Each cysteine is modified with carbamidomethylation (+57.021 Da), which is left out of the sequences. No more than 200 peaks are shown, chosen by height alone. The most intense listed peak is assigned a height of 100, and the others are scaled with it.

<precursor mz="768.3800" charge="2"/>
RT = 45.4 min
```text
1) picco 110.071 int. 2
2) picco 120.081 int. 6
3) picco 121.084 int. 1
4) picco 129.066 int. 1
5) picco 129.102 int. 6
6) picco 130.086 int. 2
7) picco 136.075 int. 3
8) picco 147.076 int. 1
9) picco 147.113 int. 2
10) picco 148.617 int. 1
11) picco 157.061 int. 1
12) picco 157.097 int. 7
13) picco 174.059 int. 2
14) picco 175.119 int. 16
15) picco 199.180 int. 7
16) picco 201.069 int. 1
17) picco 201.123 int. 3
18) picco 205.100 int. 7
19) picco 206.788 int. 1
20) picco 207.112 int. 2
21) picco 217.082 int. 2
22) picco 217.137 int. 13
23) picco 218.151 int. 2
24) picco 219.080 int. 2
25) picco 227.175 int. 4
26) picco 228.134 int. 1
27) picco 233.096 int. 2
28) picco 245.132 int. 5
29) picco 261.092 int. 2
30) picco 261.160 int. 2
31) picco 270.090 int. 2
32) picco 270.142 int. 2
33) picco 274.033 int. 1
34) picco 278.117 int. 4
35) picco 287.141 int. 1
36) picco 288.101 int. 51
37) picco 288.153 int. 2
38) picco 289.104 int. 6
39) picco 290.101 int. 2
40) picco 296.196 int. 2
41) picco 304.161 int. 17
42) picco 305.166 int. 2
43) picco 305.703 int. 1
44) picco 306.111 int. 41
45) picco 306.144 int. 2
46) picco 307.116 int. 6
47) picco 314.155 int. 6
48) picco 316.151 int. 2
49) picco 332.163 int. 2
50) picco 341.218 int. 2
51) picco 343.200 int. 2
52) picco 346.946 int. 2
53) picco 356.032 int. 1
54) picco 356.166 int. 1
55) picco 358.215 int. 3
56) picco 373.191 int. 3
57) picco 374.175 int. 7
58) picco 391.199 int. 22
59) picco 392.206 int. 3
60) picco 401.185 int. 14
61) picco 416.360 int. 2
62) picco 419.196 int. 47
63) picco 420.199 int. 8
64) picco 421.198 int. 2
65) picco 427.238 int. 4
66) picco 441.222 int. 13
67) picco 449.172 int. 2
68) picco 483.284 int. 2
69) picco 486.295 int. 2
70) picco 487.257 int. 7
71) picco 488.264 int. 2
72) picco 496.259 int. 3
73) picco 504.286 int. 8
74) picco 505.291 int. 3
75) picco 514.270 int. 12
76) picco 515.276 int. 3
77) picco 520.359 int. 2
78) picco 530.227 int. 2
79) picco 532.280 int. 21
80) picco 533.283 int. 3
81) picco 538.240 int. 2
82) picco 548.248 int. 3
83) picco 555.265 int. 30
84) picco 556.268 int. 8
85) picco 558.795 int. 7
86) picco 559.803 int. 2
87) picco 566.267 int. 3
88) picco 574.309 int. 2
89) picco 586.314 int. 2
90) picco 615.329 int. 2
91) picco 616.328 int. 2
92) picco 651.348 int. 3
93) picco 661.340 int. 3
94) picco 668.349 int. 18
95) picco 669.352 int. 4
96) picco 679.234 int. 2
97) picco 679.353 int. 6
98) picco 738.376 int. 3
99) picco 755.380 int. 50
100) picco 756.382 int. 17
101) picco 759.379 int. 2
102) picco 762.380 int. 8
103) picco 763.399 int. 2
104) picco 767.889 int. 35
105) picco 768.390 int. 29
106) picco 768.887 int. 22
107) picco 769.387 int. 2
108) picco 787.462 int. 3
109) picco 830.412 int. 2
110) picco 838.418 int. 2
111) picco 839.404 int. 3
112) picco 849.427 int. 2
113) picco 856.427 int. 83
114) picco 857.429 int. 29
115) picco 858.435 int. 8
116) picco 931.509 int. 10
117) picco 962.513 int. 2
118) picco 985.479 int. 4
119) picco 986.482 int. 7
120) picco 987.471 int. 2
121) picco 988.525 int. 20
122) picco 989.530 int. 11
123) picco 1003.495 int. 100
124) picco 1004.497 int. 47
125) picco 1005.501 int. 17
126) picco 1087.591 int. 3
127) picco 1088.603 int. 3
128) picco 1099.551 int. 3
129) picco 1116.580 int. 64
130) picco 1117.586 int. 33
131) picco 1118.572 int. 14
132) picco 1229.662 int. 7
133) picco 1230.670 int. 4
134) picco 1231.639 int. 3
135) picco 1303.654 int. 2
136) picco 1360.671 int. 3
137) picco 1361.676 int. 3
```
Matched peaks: 110.071 (imm H) | 120.081 (imm F) | 121.084 (imm F isotope) | 147.076 (a2) | 157.061 (b2-H2O) | 175.119 (y1) | 199.180 (int. IL-CO) | 201.069 (int. SM-H2O) | 201.123 (int. SL) | 217.137 (int. MI-CO) | 219.080 (int. SM) | 227.175 (int. IL) | 228.134 (int. LN) | 245.132 (int. MI) | 261.160 (int. LF) | 278.117 (a3) | 288.101 (b3-H2O) | 289.104 (b3-H2O isotope) | 304.161 (y2) | 305.166 (y2 isotope) | 306.111 (b3) | 307.116 (b3 isotope) | 314.155 (int. SMI-H2O) | 332.163 (int. SMI) | 358.215 (int. MIL) | 391.199 (a4) | 392.206 (a4 isotope) | 401.185 (b4-H2O) | 419.196 (b4) | 420.199 (b4 isotope) | 421.198 (b4 2nd isotope) | 441.222 (y3) | 504.286 (a5) | 505.291 (a5 isotope) | 514.270 (b5-H2O) | 515.276 (b5-H2O isotope) | 532.280 (b5) | 533.283 (b5 isotope) | 538.240 (y4-NH3) | 555.265 (y4) | 556.268 (y4 isotope) | 558.795 (y9^2) | 615.329 (y10^2) | 661.340 (b6-H2O) | 668.349 (y5) | 669.352 (y5 isotope) | 679.353 (b6) | 755.380 (y6) | 756.382 (y6 isotope) | 759.379 (prec-NH3^2) | 762.380 (b7-H2O) | 767.889 (prec^2) | 768.390 (prec^2 isotope) | 768.887 (prec^2 2nd isotope) | 769.387 (prec^2 3rd isotope) | 838.418 (y7-H2O) | 839.404 (y7-NH3) | 849.427 (b8-H2O) | 856.427 (y7) | 857.429 (y7 isotope) | 858.435 (y7 2nd isotope) | 962.513 (b9-H2O) | 985.479 (y8-H2O) | 986.482 (y8-H2O isotope) | 1003.495 (y8) | 1004.497 (y8 isotope) | 1005.501 (y8 2nd isotope) | 1099.551 (y9-NH3) | 1116.580 (y9) | 1117.586 (y9 isotope) | 1229.662 (y10) | 1230.670 (y10 isotope) | 1360.671 (b12) | 1361.676 (b12 isotope)
Possible identities:
1. SSMILFTSLNHER selected as M+1 [90%]
Bond coverage: 10 of 12
Protein: Ataxin-10 (ATXN10, Q9UBB4)
Protein positions: 177-189
Neutral mass: 1534.745 Da (M+1 peak)
Order taken from the database: S1-M3

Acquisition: organism=Homo sapiens. Fragmentation method: HCD.